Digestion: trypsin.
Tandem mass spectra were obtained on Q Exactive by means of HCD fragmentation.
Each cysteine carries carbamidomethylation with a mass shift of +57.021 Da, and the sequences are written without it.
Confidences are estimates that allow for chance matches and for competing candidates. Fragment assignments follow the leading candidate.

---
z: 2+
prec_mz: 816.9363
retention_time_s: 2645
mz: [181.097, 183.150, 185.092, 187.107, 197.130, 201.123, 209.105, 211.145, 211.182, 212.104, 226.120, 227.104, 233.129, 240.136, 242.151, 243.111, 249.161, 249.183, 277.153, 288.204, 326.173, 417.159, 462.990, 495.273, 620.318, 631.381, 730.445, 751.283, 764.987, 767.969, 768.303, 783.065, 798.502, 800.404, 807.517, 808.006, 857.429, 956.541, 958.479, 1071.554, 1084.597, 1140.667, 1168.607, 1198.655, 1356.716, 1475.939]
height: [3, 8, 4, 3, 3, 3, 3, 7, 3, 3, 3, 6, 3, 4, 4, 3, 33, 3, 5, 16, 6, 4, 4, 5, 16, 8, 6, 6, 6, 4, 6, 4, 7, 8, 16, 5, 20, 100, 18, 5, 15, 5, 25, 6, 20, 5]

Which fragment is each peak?
288.204 -> y2 +IR | 631.381 -> y5 +LTE | 730.445 -> y6 +V | 956.541 -> y8 +PE | 1084.597 -> y9 +Q | 1198.655 -> y10 +N | 1356.716 -> y12 +GT | 277.153 -> b2 +YI | 249.161 -> a2 | 226.120 -> int(QP) | 227.104 -> int(PE) | 243.111 -> int(NQ) | 326.173 -> int(PEV)

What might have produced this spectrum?
YIGTNQPEVLTEIR
Assignment confidence: very high

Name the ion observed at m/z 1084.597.
Peak at m/z 1084.597, assigned y9: the last 9 residues (QPEVLTEIR), charge 1+.

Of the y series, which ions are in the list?
y2, y5, y6, y8, y9, y10 and y12.